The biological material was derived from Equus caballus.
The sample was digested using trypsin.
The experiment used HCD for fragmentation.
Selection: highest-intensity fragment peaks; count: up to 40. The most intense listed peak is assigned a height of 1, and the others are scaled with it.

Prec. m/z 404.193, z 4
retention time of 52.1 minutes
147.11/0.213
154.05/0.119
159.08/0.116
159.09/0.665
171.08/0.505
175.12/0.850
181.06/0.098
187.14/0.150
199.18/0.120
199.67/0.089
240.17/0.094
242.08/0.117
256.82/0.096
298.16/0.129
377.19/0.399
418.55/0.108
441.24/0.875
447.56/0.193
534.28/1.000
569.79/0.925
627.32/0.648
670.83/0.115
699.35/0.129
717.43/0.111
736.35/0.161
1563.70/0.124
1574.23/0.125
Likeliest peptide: ESGSDAWKQYMRR (prob. 99%)
Mods: none; Formula: C68H104N22O22S; Calculated monoisotopic mass: 1612.7416 Da; Intensity explained: 73%; Bond coverage: 8 of 12
Peak identities: 175.12 -> y1, 377.19 -> y5²⁺, 441.24 -> y6²⁺, 534.28 -> y7²⁺, 569.79 -> y8²⁺, 627.32 -> y9²⁺, 418.55 -> y9³⁺, 670.83 -> y10²⁺, 447.56 -> y10³⁺, 699.35 -> y11²⁺, 736.35 -> y5-NH3, 159.09 -> Imm-W